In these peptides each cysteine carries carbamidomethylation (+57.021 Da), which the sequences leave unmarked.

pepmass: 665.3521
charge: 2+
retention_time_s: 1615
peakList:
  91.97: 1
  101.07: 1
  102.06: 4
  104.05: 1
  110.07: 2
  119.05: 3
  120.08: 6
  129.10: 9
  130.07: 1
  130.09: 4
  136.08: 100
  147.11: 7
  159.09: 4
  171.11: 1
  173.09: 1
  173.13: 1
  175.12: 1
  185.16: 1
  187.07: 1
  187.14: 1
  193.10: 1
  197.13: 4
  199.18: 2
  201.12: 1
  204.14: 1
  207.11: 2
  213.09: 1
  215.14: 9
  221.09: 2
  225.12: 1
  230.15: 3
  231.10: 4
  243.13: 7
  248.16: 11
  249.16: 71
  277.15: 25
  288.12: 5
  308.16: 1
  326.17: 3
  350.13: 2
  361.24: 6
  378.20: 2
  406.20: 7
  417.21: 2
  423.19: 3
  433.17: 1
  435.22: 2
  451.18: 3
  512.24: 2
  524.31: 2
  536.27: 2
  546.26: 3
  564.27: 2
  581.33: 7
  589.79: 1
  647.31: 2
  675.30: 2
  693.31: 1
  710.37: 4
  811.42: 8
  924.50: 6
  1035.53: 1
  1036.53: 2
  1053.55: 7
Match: YLELTEGYITK, probability 99%
Molecular formula: C62H96N12O20
Theoretical neutral mass: 1328.6864 Da
Precursor error: +2.5 ppm
Explained intensity: 86%
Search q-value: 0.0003
Residues whose order the peaks leave open: Y1-L2
Annotated peaks:
147.11 → y1 +K
248.16 → y2 +T
361.24 → y3 +I
524.31 → y4 +Y
581.33 → y5 +G
710.37 → y6 +E
811.42 → y7 +T
924.50 → y8 +L
1053.55 → y9 +E
277.15 → b2 +YL
406.20 → b3 +E
129.10 → y1-H2O
130.09 → y1-NH3
230.15 → y2-H2O
1035.53 → y9-H2O
249.16 → a2
378.20 → a3
187.07 → int. EG
187.14 → int. LT-CO
193.10 → int. GY-CO
197.13 → int. LT-H2O
213.09 → int. TE-H2O
215.14 → int. LT
221.09 → int. GY
225.12 → int. LE-H2O
231.10 → int. TE
243.13 → int. LE
288.12 → int. TEG
350.13 → int. EGY
435.22 → int. GYIT
451.18 → int. TEGY
102.06 → E immonium
136.08 → Y immonium
1036.53 → y9-H2O iso1

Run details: The protease here was trypsin. Fragmentation was carried out by HCD, with Q Exactive as the instrument.